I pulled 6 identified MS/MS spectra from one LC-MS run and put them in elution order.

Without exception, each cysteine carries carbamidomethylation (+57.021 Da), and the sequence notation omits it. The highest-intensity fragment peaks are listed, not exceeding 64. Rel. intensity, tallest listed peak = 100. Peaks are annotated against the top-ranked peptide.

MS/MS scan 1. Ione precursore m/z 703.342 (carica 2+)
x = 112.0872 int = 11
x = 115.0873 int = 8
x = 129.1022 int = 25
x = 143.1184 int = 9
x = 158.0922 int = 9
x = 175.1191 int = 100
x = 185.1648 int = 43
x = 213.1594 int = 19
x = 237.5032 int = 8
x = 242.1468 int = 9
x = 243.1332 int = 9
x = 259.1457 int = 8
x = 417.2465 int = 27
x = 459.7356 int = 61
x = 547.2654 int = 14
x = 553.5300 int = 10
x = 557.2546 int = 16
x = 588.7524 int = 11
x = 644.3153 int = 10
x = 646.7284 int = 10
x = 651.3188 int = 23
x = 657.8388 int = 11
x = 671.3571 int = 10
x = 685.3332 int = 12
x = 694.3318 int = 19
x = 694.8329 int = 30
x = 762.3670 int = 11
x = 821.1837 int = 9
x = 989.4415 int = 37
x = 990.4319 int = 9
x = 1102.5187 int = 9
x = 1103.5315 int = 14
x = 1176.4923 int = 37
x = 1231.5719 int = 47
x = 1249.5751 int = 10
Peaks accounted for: 175.1191 -> y1; 417.2465 -> y3; 762.3670 -> y6; 459.7356 -> y7++; 213.1594 -> b2; 644.3153 -> b5; 989.4415 -> b8; 1102.5187 -> b9; 1231.5719 -> b10; 158.0922 -> y1-NH3; 1176.4923 -> y9-NH3; 588.7524 -> y9-NH3++; 185.1648 -> a2; 694.3318 -> precursor-H2O++; 694.8329 -> precursor-NH3++; 243.1332 -> int(EI); 112.0872 -> imm(R-NH3)
Peptide call: LVCDRESEIER (prob. 99%)
Intensity explained: 69%; Neutral mass: 1404.669 Da

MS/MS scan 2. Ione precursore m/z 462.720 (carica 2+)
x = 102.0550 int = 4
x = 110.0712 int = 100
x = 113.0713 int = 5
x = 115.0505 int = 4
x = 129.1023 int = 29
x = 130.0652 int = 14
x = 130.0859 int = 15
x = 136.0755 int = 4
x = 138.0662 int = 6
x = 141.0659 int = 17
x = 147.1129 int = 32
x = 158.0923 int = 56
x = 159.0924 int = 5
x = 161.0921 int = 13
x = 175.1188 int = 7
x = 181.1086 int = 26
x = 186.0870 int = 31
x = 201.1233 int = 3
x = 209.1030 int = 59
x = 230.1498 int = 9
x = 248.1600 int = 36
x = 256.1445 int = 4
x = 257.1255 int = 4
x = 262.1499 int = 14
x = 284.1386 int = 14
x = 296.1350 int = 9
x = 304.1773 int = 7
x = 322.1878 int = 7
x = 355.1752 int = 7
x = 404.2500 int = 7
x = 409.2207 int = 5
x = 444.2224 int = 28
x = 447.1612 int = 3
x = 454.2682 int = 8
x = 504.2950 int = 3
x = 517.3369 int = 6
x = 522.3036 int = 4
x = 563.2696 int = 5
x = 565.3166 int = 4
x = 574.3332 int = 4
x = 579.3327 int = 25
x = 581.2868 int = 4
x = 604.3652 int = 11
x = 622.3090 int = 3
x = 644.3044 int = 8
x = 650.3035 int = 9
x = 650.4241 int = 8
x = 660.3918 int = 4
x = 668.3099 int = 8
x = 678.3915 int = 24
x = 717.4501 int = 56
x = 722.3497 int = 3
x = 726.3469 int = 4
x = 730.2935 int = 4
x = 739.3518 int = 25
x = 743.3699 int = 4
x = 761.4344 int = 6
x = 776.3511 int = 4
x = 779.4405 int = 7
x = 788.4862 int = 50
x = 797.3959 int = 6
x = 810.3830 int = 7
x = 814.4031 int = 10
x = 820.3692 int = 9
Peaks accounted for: 161.0921 -> y2; 444.2224 -> y4; 581.2868 -> y5; 668.3099 -> y6; 739.3518 -> y7; 810.3830 -> y8; 186.0870 -> b2; 257.1255 -> b3; 650.3035 -> y6-H2O; 158.0923 -> a2; 296.1350 -> int(ASH); 355.1752 -> int(PWA); 110.0712 -> imm(H); 159.0924 -> imm(W)
Peptide call: NAASHPWAA (prob. 99%)
Intensity explained: 33%; Neutral mass: 923.425 Da
Looks chimeric with: HALSLGVTK (2+, m/z 463.28): 147.1129 -> y1; 209.1030 -> b2; 248.1600 -> y2; 322.1878 -> b3; 404.2500 -> y4; 409.2207 -> b4; 517.3369 -> y5; 522.3036 -> b5; 604.3652 -> y6; 678.3915 -> b7; 717.4501 -> y7; 779.4405 -> b8; 788.4862 -> y8

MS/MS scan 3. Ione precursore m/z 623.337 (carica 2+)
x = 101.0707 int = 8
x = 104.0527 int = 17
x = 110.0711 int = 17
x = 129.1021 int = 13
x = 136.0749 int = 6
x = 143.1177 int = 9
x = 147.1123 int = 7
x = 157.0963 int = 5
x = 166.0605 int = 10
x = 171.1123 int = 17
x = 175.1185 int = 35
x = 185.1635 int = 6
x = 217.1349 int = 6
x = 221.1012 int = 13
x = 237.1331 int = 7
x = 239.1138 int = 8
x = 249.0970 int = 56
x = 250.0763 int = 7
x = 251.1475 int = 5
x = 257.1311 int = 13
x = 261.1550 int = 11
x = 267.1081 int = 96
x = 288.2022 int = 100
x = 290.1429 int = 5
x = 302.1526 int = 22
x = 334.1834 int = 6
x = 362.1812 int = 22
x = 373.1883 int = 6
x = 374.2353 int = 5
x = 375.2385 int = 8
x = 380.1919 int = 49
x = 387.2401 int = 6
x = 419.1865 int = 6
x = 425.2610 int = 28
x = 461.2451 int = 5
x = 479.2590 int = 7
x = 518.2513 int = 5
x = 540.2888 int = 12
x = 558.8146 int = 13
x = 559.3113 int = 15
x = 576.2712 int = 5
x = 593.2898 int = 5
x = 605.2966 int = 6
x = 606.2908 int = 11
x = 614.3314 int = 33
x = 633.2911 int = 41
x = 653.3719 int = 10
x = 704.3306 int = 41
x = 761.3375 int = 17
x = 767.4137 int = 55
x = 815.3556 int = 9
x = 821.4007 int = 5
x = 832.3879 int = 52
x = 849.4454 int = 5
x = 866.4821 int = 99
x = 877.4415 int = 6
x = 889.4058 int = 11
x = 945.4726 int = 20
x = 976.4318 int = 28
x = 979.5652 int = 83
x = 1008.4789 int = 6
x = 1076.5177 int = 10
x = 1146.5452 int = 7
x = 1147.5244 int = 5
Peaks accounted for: 175.1185 -> y1; 288.2022 -> y2; 425.2610 -> y3; 540.2888 -> y4; 653.3719 -> y5; 767.4137 -> y6; 866.4821 -> y7; 979.5652 -> y8; 558.8146 -> y9++; 267.1081 -> b2; 380.1919 -> b3; 479.2590 -> b4; 249.0970 -> b2-H2O; 362.1812 -> b3-H2O; 461.2451 -> b4-H2O; 576.2712 -> b5-NH3; 239.1138 -> a2; 614.3314 -> precursor-H2O++; 251.1475 -> int(HI); 110.0711 -> imm(H); 559.3113 -> y9++ 13C
Peptide call: EHIVNLDHLR (prob. 99%)
Intensity explained: 60%; Neutral mass: 1244.659 Da
Looks chimeric with: VAMIQAGSGAADR (2+, m/z 623.81): 171.1123 -> b2; 290.1429 -> y2; 302.1526 -> b3; 633.2911 -> y7; 704.3306 -> y8; 832.3879 -> y9; 945.4726 -> y10; 1076.5177 -> y11

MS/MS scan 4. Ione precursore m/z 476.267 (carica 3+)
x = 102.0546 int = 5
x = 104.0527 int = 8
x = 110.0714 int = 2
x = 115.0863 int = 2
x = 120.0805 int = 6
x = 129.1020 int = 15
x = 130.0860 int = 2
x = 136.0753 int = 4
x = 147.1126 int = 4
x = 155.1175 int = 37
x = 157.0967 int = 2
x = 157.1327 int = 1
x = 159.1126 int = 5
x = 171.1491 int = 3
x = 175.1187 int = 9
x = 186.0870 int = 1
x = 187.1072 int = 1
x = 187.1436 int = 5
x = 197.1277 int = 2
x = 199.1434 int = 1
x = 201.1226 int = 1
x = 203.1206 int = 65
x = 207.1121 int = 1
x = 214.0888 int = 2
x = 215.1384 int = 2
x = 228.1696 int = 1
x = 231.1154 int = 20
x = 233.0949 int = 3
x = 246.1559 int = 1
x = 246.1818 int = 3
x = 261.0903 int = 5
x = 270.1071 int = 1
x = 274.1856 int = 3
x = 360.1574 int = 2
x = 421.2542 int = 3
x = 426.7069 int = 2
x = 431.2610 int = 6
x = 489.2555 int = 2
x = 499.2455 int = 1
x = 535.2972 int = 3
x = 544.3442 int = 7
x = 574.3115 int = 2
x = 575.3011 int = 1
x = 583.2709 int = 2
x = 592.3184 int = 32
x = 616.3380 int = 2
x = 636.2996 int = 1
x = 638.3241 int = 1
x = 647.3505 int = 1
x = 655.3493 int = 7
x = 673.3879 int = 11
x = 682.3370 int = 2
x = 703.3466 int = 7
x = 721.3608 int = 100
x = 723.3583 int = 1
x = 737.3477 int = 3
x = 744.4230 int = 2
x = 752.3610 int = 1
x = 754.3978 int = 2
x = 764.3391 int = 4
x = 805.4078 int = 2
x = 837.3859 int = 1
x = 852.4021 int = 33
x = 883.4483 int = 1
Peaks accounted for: 147.1126 -> y1; 246.1818 -> y2; 431.2610 -> y4; 544.3442 -> y5; 673.3879 -> y6; 228.1696 -> b2; 655.3493 -> b7; 754.3978 -> b8; 883.4483 -> b9; 129.1020 -> y1-H2O; 130.0860 -> y1-NH3; 638.3241 -> b7-NH3; 102.0546 -> imm(E)
Peptide call: VKPDGTGVELANVK (prob. 90%)
Intensity explained: 14%; Neutral mass: 1425.779 Da
Looks chimeric with: VMEGNFVR (2+, m/z 476.24): 175.1187 -> y1; 231.1154 -> b2; 274.1856 -> y2; 360.1574 -> b3; 421.2542 -> y3; 535.2972 -> y4; 592.3184 -> y5; 721.3608 -> y6; 852.4021 -> y7

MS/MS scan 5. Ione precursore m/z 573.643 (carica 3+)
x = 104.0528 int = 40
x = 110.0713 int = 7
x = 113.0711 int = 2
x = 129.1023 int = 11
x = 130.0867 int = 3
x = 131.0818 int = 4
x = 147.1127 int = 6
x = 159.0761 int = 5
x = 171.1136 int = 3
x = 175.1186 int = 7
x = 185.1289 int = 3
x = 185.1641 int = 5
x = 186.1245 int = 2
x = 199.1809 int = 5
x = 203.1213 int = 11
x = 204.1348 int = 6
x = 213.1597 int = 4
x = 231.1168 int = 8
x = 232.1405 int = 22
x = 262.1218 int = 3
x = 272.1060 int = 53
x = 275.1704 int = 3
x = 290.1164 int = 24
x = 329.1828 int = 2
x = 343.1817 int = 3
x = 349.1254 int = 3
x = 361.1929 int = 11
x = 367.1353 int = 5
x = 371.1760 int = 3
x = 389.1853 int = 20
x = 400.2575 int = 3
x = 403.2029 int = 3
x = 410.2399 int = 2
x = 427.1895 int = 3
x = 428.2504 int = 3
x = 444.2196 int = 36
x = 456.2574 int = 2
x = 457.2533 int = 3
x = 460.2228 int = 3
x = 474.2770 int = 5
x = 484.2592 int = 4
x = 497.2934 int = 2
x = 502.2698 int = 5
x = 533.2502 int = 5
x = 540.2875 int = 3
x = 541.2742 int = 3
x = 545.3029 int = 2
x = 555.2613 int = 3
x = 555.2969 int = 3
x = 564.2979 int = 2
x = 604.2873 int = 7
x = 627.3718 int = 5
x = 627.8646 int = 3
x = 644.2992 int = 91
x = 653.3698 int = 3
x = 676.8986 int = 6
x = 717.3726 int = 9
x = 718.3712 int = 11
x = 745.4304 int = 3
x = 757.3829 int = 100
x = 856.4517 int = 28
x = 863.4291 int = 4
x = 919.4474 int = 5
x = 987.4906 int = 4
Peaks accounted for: 147.1127 -> y1; 204.1348 -> y2; 275.1704 -> y3; 627.3718 -> y7; 676.8986 -> y13++; 745.4304 -> y14++; 367.1353 -> b3; 129.1023 -> y1-H2O; 130.0867 -> y1-NH3; 186.1245 -> y2-H2O; 329.1828 -> y4-NH3; 349.1254 -> b3-H2O; 110.0713 -> imm(H)
Peptide call: NDHVEEVIRPALAAGK (prob. 90%)
Intensity explained: 9%; Neutral mass: 1717.907 Da
Looks chimeric with: GTMVLAEPDGR (2+, m/z 573.28): 159.0761 -> b2; 175.1186 -> y1; 232.1405 -> y2; 290.1164 -> b3; 389.1853 -> b4; 444.2196 -> y4; 502.2698 -> b5; 644.2992 -> y6; 757.3829 -> y7; 856.4517 -> y8; 987.4906 -> y9

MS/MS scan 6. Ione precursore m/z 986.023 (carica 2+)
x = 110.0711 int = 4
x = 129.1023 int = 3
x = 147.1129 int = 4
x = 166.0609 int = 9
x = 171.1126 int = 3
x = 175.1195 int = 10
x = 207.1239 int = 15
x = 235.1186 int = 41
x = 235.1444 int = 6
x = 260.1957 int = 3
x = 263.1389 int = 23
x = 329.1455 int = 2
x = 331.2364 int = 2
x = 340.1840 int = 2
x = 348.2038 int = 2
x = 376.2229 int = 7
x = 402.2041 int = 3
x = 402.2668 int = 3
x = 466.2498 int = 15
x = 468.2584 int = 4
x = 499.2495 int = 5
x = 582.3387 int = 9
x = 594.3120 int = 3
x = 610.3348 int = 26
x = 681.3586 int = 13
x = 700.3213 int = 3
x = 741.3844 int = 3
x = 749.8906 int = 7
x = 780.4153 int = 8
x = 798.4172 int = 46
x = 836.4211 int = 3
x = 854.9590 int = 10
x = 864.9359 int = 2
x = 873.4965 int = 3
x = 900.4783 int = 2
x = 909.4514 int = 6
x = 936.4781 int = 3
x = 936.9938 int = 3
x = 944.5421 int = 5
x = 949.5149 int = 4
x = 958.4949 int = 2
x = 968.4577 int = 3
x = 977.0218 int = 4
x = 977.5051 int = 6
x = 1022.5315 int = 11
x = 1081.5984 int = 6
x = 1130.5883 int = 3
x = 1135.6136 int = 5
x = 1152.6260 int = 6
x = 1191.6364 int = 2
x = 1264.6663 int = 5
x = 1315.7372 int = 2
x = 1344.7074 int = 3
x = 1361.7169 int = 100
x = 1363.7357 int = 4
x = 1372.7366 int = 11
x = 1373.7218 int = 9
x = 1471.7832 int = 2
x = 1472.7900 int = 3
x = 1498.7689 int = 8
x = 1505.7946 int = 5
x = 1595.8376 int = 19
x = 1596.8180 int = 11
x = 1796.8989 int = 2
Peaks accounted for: 175.1195 -> y1; 466.2498 -> y4; 594.3120 -> y5; 780.4153 -> y7; 909.4514 -> y8; 1022.5315 -> y9; 1135.6136 -> y10; 1264.6663 -> y11; 1361.7169 -> y12; 681.3586 -> y12++; 1498.7689 -> y13; 749.8906 -> y13++; 1595.8376 -> y14; 798.4172 -> y14++; 854.9590 -> y15++; 936.4781 -> y16++; 263.1389 -> b2; 376.2229 -> b3; 610.3348 -> b5; 836.4211 -> b7; 949.5149 -> b8; 1191.6364 -> b10; 1505.7946 -> b13; 1796.8989 -> b16; 1344.7074 -> y12-NH3; 741.3844 -> y13-NH3++; 235.1444 -> a2; 582.3387 -> a5; 977.0218 -> precursor-H2O++; 977.5051 -> precursor-NH3++; 207.1239 -> int(PH-CO); 235.1186 -> int(PH); 340.1840 -> int(PEI); 348.2038 -> int(LPH); 110.0711 -> imm(H)
Peptide call: VYLPHPEILESVQPGHR (prob. 99%)
Intensity explained: 78%; Neutral mass: 1970.031 Da

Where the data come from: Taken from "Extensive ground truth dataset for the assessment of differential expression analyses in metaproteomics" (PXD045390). Enzyme used for proteolysis: trypsin. For these measurements the instrument was Orbitrap Exploris 480 and fragmentation was done by HCD.